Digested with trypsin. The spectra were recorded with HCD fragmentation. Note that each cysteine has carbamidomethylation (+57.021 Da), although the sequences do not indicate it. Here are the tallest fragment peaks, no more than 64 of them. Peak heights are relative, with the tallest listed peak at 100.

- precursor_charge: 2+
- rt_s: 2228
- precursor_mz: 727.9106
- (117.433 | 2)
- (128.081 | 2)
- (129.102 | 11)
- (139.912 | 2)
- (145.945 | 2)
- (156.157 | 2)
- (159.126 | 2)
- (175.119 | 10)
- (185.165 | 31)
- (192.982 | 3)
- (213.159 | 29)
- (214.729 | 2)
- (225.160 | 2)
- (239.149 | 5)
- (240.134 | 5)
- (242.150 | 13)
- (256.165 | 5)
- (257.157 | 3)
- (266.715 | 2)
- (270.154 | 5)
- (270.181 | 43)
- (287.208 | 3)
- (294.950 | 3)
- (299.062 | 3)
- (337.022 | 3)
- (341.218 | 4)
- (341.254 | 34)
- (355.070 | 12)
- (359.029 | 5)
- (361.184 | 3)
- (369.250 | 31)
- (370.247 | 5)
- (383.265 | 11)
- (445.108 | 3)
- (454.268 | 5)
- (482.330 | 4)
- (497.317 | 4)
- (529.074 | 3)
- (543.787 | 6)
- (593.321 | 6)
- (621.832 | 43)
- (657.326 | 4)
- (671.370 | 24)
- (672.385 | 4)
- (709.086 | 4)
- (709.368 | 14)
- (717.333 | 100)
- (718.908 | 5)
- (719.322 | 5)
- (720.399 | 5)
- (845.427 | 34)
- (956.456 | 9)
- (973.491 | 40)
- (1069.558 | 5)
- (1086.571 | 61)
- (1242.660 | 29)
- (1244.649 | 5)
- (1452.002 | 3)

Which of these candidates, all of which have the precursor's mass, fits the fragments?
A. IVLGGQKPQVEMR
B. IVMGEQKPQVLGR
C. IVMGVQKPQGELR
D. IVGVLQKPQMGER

IVGVLQKPQMGER, candidate D.

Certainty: 99%
Assignments: 717.333 (y6) | 1086.571 (y9) | 270.181 (b3) | 621.832 (y11^2+) | 973.491 (y8) | 341.254 (a4) | 845.427 (y7) | 369.250 (b4) | 185.165 (a2) | 1242.660 (y11) | 213.159 (b2) | 671.370 (y12^2+) | 242.150 (int LQ) | 175.119 (y1) | 956.456 (y8-NH3) | 593.321 (y10^2+) | 543.787 (y9^2+) | 1069.558 (y9-NH3) | 256.165 (int VGV) | 718.908 (precursor-H2O^2+) | 341.218 (int VLQ) | 482.330 (b5) | 361.184 (y3)